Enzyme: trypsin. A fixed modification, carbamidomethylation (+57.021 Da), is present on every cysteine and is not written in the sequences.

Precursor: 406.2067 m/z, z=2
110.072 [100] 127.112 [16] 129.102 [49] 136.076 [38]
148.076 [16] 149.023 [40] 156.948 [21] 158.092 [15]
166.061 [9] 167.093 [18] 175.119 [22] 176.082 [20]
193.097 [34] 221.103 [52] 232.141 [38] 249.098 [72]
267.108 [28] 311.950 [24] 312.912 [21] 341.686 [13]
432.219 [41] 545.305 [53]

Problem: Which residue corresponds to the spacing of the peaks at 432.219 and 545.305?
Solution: Subtraction gives 113.086, which matches the residue mass of leucine or isoleucine (L/I) (113.084).

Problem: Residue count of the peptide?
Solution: The peptide is 7 residues long.

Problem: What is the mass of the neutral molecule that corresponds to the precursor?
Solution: 810.399 Da. Working: subtract the proton mass 1.00728 from the m/z, then multiply by 2.

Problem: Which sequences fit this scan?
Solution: EHLAEGR
Estimated confidence: secure, 99%

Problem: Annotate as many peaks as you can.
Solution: imm H at 110.07 | y1-17 at 158.09 | y1 at 175.12 | y2 at 232.14 | b2-18 at 249.10 | b2 at 267.11 | y6^2 at 341.69 | y4 at 432.22 | y5 at 545.31

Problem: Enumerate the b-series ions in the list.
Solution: b2.

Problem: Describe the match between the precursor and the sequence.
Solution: Computed m/z 406.2065, giving +0.5 ppm error.

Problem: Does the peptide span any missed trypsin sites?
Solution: Count: 0.